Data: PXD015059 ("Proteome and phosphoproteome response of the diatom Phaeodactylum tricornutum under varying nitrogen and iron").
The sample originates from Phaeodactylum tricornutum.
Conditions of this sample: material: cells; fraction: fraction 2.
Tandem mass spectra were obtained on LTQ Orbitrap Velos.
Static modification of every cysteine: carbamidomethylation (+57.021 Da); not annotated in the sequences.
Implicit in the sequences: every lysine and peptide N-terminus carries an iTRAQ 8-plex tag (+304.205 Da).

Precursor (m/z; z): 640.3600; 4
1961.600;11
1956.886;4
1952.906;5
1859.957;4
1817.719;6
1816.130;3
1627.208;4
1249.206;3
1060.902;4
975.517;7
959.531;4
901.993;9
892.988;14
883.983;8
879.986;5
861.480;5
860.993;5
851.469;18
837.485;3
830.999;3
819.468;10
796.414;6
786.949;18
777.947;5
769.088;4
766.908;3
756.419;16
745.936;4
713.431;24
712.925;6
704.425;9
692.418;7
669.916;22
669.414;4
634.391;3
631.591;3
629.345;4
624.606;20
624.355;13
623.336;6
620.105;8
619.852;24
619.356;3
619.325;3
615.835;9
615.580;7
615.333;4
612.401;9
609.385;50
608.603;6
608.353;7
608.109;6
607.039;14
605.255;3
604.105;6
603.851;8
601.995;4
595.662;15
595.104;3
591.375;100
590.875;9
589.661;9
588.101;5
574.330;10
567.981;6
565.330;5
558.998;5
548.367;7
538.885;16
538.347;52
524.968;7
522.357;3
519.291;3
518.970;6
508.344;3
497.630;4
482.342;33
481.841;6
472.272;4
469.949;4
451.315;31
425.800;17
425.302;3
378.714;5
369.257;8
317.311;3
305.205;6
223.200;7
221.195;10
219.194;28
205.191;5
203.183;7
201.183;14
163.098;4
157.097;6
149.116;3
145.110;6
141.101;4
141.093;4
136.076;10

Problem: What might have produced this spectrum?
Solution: KLILM(ox)DSM(ox)ETM(ox)ASK
Certainty: near certain

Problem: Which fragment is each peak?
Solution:
b1^2: 369.26
y4^2: 378.71
b2^2: 425.80
y1: 451.32
b3^2: 482.34
y2: 538.35
b4^2: 538.89
y3-H2O: 591.38
y3: 609.39
b5^2: 612.40
prec-CH4SO^4: 624.36
prec-CH4SO^4 iso1: 624.61
b6^2: 669.92
y4-CH4SO: 692.42
b7-H2O^2: 704.43
b7^2: 713.43
y4: 756.42
b8-H2O^2: 777.95
b8^2: 786.95
b9^2: 851.47
b10-H2O^2: 892.99
b10^2: 901.99
b11^2: 975.52

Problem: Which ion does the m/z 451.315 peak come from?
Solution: m/z 451.315 is assigned as y1, that is, the last residue (K), charge 1+.

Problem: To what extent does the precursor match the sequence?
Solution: The computed m/z is 640.3556; the error is therefore +6.9 ppm.

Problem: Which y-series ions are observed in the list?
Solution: y1, y2, y3 and y4.